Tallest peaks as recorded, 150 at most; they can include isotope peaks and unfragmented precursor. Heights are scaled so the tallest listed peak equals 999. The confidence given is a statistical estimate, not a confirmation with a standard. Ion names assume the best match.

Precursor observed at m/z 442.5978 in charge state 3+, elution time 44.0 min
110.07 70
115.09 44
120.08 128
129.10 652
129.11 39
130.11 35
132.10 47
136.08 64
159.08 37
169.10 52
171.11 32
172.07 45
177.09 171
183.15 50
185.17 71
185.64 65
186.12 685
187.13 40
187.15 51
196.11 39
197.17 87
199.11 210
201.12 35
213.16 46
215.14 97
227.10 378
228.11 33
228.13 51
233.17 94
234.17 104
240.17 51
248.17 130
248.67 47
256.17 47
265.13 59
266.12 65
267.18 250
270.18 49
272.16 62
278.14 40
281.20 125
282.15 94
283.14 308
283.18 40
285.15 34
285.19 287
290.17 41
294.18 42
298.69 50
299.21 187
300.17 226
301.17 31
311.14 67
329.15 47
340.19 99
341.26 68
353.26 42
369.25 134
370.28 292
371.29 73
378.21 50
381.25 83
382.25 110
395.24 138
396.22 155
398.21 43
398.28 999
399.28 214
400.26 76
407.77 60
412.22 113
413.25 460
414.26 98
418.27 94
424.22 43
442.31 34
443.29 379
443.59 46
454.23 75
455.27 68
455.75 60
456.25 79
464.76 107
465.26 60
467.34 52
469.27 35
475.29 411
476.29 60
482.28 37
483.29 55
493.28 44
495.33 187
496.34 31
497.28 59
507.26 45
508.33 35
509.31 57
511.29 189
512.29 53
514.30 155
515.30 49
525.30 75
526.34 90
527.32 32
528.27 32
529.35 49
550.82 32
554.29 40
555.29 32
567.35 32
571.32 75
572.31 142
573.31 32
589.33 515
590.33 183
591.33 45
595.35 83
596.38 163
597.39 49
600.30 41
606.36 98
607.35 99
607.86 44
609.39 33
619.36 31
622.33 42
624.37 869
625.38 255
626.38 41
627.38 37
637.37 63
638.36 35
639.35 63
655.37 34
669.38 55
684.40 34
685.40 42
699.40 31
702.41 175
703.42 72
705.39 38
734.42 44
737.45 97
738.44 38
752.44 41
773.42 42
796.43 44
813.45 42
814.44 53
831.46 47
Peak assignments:
y2-H2O 159.08
b2-NH3 169.10
internal NG 172.07
y2 177.09
internal VI-CO 185.17
b2 186.12
b2 isotope 187.13
internal LT-CO 187.15
internal PE-CO 199.11
y4-NH3++ 201.12
internal VI 213.16
internal LT 215.14
internal PE 227.10
internal PE isotope 228.11
internal LN 228.13
b5++ 248.17
b5++ isotope 248.67
b3-H2O 267.18
y3-H2O 272.16
internal LNG 285.15
b3 285.19
y3 290.17
internal GKL 299.21
internal NGK 300.17
internal NGK isotope 301.17
internal IPE 340.19
internal KVI 341.26
a4 370.28
a4 isotope 371.29
b4-NH3 381.25
b4 398.28
b4 isotope 399.28
y4-H2O 400.26
internal LNGK 413.25
internal LNGK isotope 414.26
y4 418.27
internal PELN 454.23
y9-H2O++ 455.75
y9++ 464.76
y9++ isotope 465.26
a5 467.34
y5 475.29
y5 isotope 476.29
b5 495.33
y6-H2O 571.32
y6-NH3 572.31
y6-NH3 isotope 573.31
y6 589.33
y6 isotope 590.33
y6 2nd isotope 591.33
a6 596.38
b6-H2O 606.36
b6 624.37
b6 isotope 625.38
b6 2nd isotope 626.38
internal PELNGK 639.35
y7-H2O 684.40
y7 702.41
y7 isotope 703.42
b7 737.45
y8-H2O 813.45
y8 831.46
Interpretation: GKVIPELNGKLTG (50%); else GKVLPELNGKLTG (50%)
The I/L forms fit the peaks equally well.

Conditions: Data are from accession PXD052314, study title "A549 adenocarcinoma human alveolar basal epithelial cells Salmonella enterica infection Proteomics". Species in the dataset: Escherichia coli and Homo sapiens. Enzyme field: none; sample not digested. Instrument: Orbitrap Exploris 480; fragmentation: HCD.